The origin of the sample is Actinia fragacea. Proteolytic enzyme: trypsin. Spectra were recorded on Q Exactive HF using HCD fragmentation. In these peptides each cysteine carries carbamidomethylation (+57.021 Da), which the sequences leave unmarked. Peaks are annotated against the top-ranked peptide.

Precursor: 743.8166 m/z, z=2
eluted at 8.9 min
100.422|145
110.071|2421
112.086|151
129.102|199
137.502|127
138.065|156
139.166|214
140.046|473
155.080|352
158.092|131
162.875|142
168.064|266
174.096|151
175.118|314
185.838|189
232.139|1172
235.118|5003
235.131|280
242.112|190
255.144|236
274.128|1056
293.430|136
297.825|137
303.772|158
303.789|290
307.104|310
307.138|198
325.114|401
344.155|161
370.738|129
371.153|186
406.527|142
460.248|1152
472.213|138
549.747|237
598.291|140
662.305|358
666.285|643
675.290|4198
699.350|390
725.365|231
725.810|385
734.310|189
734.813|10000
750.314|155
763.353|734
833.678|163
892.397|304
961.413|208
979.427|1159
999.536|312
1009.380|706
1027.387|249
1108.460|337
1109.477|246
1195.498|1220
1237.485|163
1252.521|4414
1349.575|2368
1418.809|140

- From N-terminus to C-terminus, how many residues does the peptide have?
  Its length is 14 residues.

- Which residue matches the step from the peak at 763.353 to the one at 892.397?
  gap=129.044; residue=glutamate (E); residue mass=129.043

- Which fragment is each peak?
  * 175.118 = y1
* 232.139 = y2
* 460.248 = y4
* 662.305 = y6
* 763.353 = y7
* 892.397 = y8
* 979.427 = y9
* 1108.460 = y10
* 1195.498 = y11
* 1252.521 = y12
* 1349.575 = y13
* 675.290 = y13^2
* 235.118 = b2
* 1027.387 = b10
* 158.092 = y1-17
* 344.155 = y3-17
* 961.413 = y9-18
* 666.285 = y13-18^2
* 274.128 = b3-18
* 1009.380 = b10-18
* 1237.485 = b12-18
* 734.813 = precursor-18^2
* 155.080 = PG internal
* 242.112 = PGS internal
* 371.153 = PGSE internal
* 110.071 = H immonium
* 112.086 = R-17 immonium

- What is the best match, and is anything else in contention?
    HPGSESETSDVEGR, very likely